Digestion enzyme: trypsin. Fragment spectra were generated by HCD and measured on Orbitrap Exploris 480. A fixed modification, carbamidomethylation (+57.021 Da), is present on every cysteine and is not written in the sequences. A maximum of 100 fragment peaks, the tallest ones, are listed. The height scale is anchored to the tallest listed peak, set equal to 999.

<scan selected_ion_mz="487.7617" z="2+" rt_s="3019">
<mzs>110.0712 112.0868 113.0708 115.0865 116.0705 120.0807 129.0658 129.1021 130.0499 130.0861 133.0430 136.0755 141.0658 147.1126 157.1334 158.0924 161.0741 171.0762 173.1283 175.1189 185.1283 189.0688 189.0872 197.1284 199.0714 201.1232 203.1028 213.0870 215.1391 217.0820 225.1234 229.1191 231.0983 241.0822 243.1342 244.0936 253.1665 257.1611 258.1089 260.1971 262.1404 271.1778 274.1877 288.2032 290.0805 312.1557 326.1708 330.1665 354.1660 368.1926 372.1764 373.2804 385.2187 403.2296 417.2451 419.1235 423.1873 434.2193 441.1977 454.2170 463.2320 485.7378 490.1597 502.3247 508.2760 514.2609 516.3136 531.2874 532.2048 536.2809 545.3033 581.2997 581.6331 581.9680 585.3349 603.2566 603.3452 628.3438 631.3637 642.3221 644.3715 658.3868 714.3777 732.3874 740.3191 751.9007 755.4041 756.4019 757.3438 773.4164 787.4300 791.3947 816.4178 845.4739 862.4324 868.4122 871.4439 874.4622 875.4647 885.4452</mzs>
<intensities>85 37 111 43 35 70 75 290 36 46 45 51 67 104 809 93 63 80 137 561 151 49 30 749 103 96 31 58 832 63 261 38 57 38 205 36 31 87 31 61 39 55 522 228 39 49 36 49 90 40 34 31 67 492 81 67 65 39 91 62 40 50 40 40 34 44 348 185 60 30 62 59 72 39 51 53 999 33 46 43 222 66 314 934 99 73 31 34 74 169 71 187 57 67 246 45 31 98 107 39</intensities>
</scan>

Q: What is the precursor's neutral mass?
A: The m/z less the proton mass (1.00728), all multiplied by 2, is 973.509 Da.

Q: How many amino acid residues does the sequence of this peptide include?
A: Length: 8 residues.

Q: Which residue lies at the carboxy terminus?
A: Arginine (R)

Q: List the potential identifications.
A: ELESLEVR
Match probability: 0.99

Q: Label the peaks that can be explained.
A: 112.0868 -> imm. R-17; 158.0924 -> y1-17; 173.1283 -> int. SL-28; 175.1189 -> y1; 189.0872 -> int. ES-28; 199.0714 -> int. ES-18; 201.1232 -> int. SL; 215.1391 -> a2; 217.0820 -> int. ES; 225.1234 -> b2-18; 229.1191 -> int. EV; 243.1342 -> b2; 257.1611 -> y2-17; 274.1877 -> y2; 312.1557 -> int. LES-18; 330.1665 -> int. LES; 354.1660 -> b3-18; 372.1764 -> b3; 385.2187 -> y3-18; 403.2296 -> y3; 441.1977 -> b4-18; 516.3136 -> y4; 585.3349 -> y5-18; 603.3452 -> y5; 714.3777 -> y6-18; 732.3874 -> y6; 845.4739 -> y7
Likely interfering peptide: AIQELRDDKTELNELR (4+), giving 185.1283 -> b2; 288.2032 -> y2; 417.2451 -> y3; 531.2874 -> y4; 644.3715 -> y5; 773.4164 -> y6; 874.4622 -> y7